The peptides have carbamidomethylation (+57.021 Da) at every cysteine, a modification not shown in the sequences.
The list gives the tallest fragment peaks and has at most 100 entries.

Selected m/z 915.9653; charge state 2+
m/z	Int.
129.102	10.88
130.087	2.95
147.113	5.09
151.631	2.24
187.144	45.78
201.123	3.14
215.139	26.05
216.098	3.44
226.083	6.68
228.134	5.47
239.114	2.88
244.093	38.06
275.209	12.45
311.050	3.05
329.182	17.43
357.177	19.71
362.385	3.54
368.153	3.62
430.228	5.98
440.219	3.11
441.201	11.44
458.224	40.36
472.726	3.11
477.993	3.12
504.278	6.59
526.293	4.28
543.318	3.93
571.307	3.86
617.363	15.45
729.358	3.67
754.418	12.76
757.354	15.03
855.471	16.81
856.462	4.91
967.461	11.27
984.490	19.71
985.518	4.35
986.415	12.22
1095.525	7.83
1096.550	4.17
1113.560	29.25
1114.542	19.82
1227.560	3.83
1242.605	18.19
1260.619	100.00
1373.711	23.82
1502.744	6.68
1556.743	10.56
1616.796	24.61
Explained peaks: 1260.619 is y10+, 187.144 is a2+, 458.224 is b4+, 244.093 is internal NE, 1113.560 is y9+, 215.139 is b2+, 1616.796 is y13+, 1373.711 is y11+, 357.177 is internal LNE, 1242.605 is y10-H2O+, 329.182 is b3+, 855.471 is y7+, 617.363 is y5+, 754.418 is y6+, 275.209 is y2+, 441.201 is b4-NH3+, 129.102 is y1-H2O+, 1556.743 is b13+, 1502.744 is y12+, 226.083 is internal NE-H2O, 504.278 is y4+, 430.228 is a4+, 228.134 is internal LN, 147.113 is y1+, 543.318 is a5+, 571.307 is b5+, 216.098 is internal NE-CO, 440.219 is b4-H2O+, 130.087 is y1-NH3+, 239.114 is internal TH
Proposed sequence: TLNEIFEETHLNDKK
Chance of being right: 99%
Modified residues: none
Elemental formula: C80H127N21O28
Monoisotopic mass: 1829.9159 Da
Error: +0.1 ppm
Cleavages seen: 11 of 14
Protein: Glutathione synthetase (LOC113494305, A0A7E5VJC9)
Residues: 253-267
Organism: Trichoplusia ni
Neutral mass: 1829.916 Da
Residues whose order the peaks leave open: T1-L2, N12-D13

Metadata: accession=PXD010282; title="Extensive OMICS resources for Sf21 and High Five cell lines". The study covers Spodoptera frugiperda and Trichoplusia ni. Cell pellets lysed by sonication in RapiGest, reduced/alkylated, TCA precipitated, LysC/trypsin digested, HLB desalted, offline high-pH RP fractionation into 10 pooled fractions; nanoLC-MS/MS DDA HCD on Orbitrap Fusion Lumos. Experimental condition: strain: High Five; material: cells; extract: tryptic peptides, high pH reversed-phase prefractionated; method: MaxQuant Andromeda peak list, HCD FTMS. Enzymatic digestion was performed using trypsin. Fragments with a clear isotope pattern were recalculated as singly charged ions.